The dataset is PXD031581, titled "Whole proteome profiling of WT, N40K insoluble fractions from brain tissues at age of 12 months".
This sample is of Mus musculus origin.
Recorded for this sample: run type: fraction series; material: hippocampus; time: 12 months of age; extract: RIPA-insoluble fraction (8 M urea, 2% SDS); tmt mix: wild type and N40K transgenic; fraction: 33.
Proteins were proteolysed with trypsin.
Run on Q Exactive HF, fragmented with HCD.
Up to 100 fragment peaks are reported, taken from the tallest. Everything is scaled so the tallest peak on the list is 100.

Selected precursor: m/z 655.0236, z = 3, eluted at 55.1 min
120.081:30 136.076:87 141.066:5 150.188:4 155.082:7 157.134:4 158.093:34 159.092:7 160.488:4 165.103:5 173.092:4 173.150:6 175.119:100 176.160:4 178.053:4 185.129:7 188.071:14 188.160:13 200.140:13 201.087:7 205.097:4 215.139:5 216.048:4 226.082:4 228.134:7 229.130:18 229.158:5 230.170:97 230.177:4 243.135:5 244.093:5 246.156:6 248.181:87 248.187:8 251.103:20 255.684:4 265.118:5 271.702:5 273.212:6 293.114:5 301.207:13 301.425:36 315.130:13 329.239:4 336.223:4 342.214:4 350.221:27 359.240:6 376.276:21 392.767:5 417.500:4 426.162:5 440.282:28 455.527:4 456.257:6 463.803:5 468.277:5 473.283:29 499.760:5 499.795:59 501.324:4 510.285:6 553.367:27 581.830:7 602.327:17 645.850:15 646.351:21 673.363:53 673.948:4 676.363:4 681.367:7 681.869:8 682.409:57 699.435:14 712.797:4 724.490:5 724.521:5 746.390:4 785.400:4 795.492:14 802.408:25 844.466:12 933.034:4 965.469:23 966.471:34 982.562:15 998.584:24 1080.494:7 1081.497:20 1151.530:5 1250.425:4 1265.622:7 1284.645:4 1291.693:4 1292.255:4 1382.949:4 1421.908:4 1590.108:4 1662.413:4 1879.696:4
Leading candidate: [TMT6plex]-ARLELADYEAENLAR, 99%
Molecular formula: C82[13C]4H140N23[15N]O28; Precursor mass error: +5.9 ppm; Intensity explained: 65%; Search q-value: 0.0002; From protein: Regulator of G-protein signaling 6 (Rgs6, Q9Z2H2); Species: Mus musculus; Stretches of unproven order: L3-E4
Interpreted peaks:
- 136.076: imm Y
- 157.134: internal-LA-CO
- 158.093: y1-NH3
- 173.092: internal-EA-CO
- 175.119: y1
- 185.129: internal-LA
- 200.140: internal-NL-CO
- 201.087: internal-EA
- 215.139: internal-LE-CO
- 226.082: internal-EN-H2O
- 228.134: internal-NL
- 229.130: y2-NH3
- 229.158: b2 2+
- 230.170: whole tag
- 243.135: internal-LE
- 244.093: internal-EN
- 246.156: y2
- 265.118: internal-YE-CO
- 273.212: a1
- 293.114: internal-YE
- 301.207: b1
- 315.130: internal-AEN
- 342.214: y3-NH3
- 350.221: b4 2+
- 359.240: y3
- 440.282: b2-NH3
- 456.257: y4-NH3
- 473.283: y4
- 499.795: b7 2+
- 553.367: b3-NH3
- 602.327: y5
- 645.850: b9 2+
- 646.351: b9 2+ isotope
- 673.363: y6
- 681.367: b10 2+
- 681.869: b10 2+ isotope
- 682.409: b4-NH3
- 699.435: b4
- 795.492: b5-NH3
- 802.408: y7
- 965.469: y8
- 998.584: b7
- 1080.494: y9
- 1151.530: y10